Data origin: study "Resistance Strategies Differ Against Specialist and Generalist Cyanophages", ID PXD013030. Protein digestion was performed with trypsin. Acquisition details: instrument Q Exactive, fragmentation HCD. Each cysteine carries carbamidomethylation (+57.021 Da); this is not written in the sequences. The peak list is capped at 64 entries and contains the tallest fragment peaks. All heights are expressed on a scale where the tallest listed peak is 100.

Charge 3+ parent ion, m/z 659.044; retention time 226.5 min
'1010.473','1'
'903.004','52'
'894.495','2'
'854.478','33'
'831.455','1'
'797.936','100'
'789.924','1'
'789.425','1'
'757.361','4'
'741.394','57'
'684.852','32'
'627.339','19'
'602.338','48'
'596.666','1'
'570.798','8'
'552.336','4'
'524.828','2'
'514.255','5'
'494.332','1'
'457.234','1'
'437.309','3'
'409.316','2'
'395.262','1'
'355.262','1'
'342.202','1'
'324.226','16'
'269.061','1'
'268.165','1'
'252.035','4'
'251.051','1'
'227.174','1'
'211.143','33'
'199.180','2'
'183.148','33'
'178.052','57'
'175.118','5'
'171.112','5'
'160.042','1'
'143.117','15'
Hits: {"AVPLLLDLLNRPCPVER": "very strong"}
Chemical formula: C88H151N25O24S; Bond coverage: 11 of 16
Matched peaks:
* 797.936 = y13++
* 741.394 = y12++
* 903.004 = y15++
* 602.338 = y15+++
* 211.143 = internal-PL
* 854.478 = y14++
* 183.148 = internal-PL-CO
* 684.852 = y11++
* 627.339 = y10++
* 324.226 = internal-PLL
* 143.117 = a2+
* 570.798 = y9++
* 514.255 = y8++
* 175.118 = y1+
* 171.112 = b2+
* 757.361 = y6+
* 552.336 = internal-PLLLD
* 437.309 = internal-PLLL
* 199.180 = internal-LL-CO
* 894.495 = y15-NH3++
* 227.174 = internal-LL
* 789.924 = y13-NH3++ iso1
* 1010.473 = y8-NH3+
* 494.332 = b5+
* 789.425 = y13-NH3++
* 457.234 = y7++
* 268.165 = b3+
* 342.202 = internal-LLD